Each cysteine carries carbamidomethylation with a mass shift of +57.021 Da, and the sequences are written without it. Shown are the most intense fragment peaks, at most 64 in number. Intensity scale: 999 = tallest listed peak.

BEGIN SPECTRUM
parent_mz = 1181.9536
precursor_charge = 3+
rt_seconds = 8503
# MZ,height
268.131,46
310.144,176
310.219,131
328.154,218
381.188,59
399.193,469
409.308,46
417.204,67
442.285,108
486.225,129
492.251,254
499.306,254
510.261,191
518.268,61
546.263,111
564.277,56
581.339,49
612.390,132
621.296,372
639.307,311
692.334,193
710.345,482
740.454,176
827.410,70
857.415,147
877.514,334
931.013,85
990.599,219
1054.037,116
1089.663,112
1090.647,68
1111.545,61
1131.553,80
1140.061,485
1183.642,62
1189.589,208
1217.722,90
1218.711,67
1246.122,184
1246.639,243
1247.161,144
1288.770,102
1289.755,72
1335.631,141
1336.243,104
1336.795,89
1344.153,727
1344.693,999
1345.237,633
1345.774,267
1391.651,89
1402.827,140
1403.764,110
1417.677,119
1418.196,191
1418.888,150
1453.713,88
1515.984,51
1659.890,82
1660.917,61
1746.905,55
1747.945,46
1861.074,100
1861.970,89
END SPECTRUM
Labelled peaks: [(442.285, "y4"), (499.306, "y5"), (612.390, "y6"), (740.454, "y7"), (877.514, "y8"), (990.599, "y9"), (1089.663, "y10"), (1217.722, "y11"), (1288.770, "y12"), (1402.827, "y13"), (931.013, "y18 2+"), (1054.037, "y20 2+"), (1111.545, "y21 2+"), (1140.061, "y22 2+"), (1189.589, "y23 2+"), (510.261, "b5"), (639.307, "b6"), (710.345, "b7"), (857.415, "b8"), (1131.553, "y22-NH3 2+"), (492.251, "b5-H2O"), (621.296, "b6-H2O"), (692.334, "b7-H2O"), (310.144, "internal-PTE-H2O"), (310.219, "internal-PVL"), (328.154, "internal-PTE"), (399.193, "internal-PTEA"), (546.263, "internal-PTEAF"), (581.339, "internal-PVLVGD")]
Peptide: [Gln->pyro-Glu]-QLSPTEAFPVLVGDMDNSGSLNAQVIHQLGPGLR
Probability correct: 0.99
Modified residues: cyclisation to pyroglutamate on the N-terminus
Theoretical neutral mass: 3542.7828 Da
Error: +15.9 ppm
Bonds covered: 19 of 33
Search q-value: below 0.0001
Source protein: Mitochondrial import receptor subunit TOM40 homolog (TOMM40, O96008)
Location: 140-173
Species: Homo sapiens
Residues the ladder does not order: Q1-T5, P9-L11, M15-D16, N17-L21, P31-R34

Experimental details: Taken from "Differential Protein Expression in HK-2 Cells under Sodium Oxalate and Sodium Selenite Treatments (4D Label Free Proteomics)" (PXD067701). The sample was prepared from Homo sapiens. The protease used was trypsin. Mass spectrometer Q Exactive, fragmentation HCD.